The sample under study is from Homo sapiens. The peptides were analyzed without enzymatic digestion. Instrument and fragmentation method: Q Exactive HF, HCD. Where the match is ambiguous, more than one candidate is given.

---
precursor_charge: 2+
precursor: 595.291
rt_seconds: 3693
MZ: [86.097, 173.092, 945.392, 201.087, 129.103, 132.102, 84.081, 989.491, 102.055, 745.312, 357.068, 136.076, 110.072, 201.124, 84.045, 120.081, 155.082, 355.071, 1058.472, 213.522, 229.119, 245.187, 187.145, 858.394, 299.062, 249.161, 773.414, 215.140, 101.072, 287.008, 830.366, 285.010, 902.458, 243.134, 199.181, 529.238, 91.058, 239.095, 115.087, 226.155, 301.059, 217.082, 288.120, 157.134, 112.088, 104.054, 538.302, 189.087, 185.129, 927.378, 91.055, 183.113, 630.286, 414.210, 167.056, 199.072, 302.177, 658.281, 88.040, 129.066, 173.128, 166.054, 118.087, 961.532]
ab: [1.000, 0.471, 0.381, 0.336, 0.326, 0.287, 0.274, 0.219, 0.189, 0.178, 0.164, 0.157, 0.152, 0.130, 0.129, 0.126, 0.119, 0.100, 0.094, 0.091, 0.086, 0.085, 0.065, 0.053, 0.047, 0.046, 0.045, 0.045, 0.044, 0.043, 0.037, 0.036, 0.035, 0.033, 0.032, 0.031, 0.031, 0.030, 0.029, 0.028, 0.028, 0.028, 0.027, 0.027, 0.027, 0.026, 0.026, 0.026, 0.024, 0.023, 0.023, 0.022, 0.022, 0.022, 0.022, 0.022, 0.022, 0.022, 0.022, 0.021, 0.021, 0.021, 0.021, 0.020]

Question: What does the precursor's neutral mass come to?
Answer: 1188.567 Da, calculated as (m/z − 1.00728) × 2.

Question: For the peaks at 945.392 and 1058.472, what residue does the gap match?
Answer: For a gap of 113.080, the match is leucine or isoleucine (L/I), with residue mass 113.084.

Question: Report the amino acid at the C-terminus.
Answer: L/I, that is, leucine or isoleucine.

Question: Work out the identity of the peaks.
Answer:
132.102 y1
245.187 y2
773.414 y7
902.458 y8
989.491 y9
201.087 b2
288.120 b3
830.366 b8
945.392 b9
1058.472 b10
927.378 b9-H2O
173.092 a2
189.087 int. ES-CO
199.072 int. ES-H2O
201.124 int. DL-CO
217.082 int. ES
229.119 int. DL
414.210 int. DRAA
84.045 imm E-H2O
86.097 imm L/I
88.040 imm D
102.055 imm E
112.088 imm R-NH3

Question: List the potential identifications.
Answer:
1) AESEDRAADLL: 0.99